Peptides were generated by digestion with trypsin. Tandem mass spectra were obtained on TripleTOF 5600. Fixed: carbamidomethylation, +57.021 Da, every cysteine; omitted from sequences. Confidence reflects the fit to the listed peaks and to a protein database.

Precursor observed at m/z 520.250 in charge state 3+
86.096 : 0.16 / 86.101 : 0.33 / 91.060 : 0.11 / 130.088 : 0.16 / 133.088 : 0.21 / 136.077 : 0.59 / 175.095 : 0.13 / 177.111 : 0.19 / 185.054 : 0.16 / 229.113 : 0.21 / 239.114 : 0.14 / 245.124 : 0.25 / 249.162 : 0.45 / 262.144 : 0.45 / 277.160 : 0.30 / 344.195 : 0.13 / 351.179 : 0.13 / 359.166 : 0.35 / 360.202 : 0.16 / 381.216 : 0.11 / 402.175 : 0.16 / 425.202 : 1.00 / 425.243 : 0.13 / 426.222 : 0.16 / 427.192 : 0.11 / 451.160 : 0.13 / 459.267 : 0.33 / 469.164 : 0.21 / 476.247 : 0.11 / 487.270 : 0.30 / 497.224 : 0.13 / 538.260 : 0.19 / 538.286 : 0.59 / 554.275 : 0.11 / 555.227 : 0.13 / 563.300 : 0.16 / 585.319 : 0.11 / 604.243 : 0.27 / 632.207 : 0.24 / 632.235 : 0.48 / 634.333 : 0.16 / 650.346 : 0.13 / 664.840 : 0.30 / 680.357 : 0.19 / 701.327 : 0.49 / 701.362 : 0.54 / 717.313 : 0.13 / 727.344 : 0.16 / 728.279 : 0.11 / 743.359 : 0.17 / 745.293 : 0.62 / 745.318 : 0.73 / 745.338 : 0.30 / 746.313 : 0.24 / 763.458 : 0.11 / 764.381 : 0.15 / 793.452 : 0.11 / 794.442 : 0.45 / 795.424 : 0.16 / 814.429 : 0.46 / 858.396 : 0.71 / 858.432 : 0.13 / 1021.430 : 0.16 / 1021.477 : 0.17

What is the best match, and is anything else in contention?
DDTHYLLYIYDK [99%]

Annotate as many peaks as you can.
86.096 immonium L/I, 130.088 y1-NH3, 136.077 immonium Y, 239.114 internal TH, 262.144 y2, 351.179 y5 2+, 402.175 internal THY, 425.202 y3, 451.160 b4-H2O, 469.164 b4, 538.286 y4, 632.235 b5, 664.840 y10 2+, 701.362 y5, 745.318 b6, 814.429 y6, 858.396 b7, 1021.477 b8

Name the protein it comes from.
Exosome complex component 10 (EXOSC10, Q01780), residues 439 to 450.